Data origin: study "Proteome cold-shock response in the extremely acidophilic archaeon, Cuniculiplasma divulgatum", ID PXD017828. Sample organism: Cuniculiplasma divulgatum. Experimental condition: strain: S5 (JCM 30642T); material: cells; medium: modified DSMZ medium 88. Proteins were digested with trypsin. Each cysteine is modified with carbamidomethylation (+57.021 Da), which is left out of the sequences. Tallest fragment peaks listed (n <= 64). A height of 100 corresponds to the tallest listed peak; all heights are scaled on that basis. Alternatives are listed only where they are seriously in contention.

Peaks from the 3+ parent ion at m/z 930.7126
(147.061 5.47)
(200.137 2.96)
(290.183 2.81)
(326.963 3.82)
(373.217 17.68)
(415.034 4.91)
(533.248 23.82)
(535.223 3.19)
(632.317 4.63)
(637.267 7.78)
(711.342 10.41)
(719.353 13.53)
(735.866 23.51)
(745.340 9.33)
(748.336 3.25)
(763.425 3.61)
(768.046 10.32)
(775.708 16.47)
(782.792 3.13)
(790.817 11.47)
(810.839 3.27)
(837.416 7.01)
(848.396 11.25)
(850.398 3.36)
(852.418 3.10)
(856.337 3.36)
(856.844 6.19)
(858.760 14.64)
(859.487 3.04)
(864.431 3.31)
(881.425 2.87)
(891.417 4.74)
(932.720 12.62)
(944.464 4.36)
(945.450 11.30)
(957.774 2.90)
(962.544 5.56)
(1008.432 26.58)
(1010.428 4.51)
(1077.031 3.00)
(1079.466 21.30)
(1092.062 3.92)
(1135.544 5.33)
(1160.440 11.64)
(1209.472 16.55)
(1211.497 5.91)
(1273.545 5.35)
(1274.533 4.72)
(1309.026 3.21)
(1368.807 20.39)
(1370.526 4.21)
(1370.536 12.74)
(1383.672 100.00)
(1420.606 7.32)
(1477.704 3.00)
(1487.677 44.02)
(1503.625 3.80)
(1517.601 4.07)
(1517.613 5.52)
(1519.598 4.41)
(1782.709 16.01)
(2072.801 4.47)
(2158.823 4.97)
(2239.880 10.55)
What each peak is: y3 at 373.217, y4 at 533.248, y5 at 632.317, y6 at 719.353, y7 at 848.396, y8 at 1008.432, y9 at 1079.466, y11 at 1370.536, y12 at 1517.601, b9 at 1160.440, b10 at 1273.545, b10 2+ at 637.267, b11 at 1420.606, b12 2+ at 790.817, b13 2+ at 856.337, b14 at 1782.709, b17 at 2158.823, b19 2+ at 1209.472, b18-H2O at 2239.880, b13 2+ 13C at 856.844
Possible identities: {"CDPVRENECIFCMACESVCPTR": "confident, 99%"}
Elemental formula: C110H176N34O39S6
Theoretical neutral mass: 2789.1158 Da
Precursor mass error: +0.1 ppm
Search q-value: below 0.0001
Protein match: Zinc-containing ferredoxin (CPM_0273, A0A1N5SNY9)
Residues: 116-137
Precursor neutral mass: 2789.116 Da